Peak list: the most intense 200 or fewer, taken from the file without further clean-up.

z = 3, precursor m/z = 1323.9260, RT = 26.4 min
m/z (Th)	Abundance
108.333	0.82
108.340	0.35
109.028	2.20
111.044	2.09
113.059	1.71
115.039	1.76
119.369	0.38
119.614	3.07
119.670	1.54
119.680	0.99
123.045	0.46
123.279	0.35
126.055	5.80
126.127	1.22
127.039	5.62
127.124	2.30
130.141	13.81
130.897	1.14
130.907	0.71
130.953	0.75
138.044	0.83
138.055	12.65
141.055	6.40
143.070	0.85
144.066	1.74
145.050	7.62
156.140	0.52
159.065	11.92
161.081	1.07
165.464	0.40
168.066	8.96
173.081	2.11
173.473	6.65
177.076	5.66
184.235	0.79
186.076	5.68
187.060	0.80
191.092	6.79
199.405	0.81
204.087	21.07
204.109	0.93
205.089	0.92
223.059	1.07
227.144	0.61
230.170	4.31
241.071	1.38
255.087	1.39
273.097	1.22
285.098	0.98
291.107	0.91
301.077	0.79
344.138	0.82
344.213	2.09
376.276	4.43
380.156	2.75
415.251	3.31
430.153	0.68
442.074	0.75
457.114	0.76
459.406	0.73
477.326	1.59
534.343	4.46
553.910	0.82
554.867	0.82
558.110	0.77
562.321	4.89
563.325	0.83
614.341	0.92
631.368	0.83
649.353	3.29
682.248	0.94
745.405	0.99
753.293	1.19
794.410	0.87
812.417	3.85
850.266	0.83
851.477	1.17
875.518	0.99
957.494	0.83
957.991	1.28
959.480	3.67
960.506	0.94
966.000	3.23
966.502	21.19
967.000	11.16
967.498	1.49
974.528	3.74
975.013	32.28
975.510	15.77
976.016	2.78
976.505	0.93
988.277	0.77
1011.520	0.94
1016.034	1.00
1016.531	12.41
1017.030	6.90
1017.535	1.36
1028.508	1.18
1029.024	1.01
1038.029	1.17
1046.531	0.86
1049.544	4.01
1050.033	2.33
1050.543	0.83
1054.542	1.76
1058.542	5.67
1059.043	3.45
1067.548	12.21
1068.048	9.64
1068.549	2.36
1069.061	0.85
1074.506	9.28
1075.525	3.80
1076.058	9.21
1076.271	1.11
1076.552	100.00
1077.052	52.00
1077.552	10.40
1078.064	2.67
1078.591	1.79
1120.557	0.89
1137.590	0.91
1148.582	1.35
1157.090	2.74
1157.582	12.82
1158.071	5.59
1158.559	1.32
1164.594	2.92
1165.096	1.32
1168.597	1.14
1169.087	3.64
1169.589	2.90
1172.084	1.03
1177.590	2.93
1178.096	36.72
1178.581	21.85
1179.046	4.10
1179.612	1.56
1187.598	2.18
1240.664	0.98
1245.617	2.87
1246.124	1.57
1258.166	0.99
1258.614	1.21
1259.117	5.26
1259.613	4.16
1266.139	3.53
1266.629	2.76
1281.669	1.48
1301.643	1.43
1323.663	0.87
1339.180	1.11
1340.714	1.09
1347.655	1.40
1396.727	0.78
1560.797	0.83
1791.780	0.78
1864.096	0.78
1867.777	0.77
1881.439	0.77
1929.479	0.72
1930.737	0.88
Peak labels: [(376.276, "y1"), (477.326, "y2"), (534.343, "y3"), (344.213, "b1"), (415.251, "b2"), (562.321, "b3"), (649.353, "b4"), (812.417, "b5"), (959.480, "b6"), (1074.506, "b7"), (1187.598, "b8"), (1301.643, "b9"), (138.055, "HexNAc fragment oxonium"), (144.066, "HexNAc fragment oxonium"), (168.066, "HexNAc-2H2O oxonium"), (186.076, "HexNAc-H2O oxonium"), (204.087, "HexNAc oxonium"), (975.013, "Y0^2+"), (1076.552, "Y1^2+"), (1178.096, "Y2^2+"), (1259.117, "Y3^2+"), (230.170, "whole tag"), (126.127, "reporter"), (127.124, "reporter"), (130.141, "reporter"), (205.089, "HexNAc oxonium isotope"), (563.325, "b3 isotope"), (975.510, "Y0^2+ isotope"), (976.016, "Y0^2+ 2nd isotope"), (1077.052, "Y1^2+ isotope"), (1077.552, "Y1^2+ 2nd isotope"), (1259.613, "Y3^2+ isotope")]
Rank 1: [+229.1629]-NAFSYFDLNNGTK[+229.1629] with an N-glycan of about 2020 Da, composition not settled, taking the precursor as the M+1 isotope peak (0.90)
Neutral mass: 3968.756 Da

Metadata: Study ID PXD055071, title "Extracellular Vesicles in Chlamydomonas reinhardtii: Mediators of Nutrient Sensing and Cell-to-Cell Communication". Biological source: Chlamydomonas reinhardtii. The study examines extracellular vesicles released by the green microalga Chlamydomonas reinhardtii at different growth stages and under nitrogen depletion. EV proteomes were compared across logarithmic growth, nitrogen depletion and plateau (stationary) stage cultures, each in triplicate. Sample conditions: material: extracellular vesicles from culture medium. The enzyme used for digestion was trypsin. The instrument in this experiment was Orbitrap Fusion; ions were fragmented by HCD.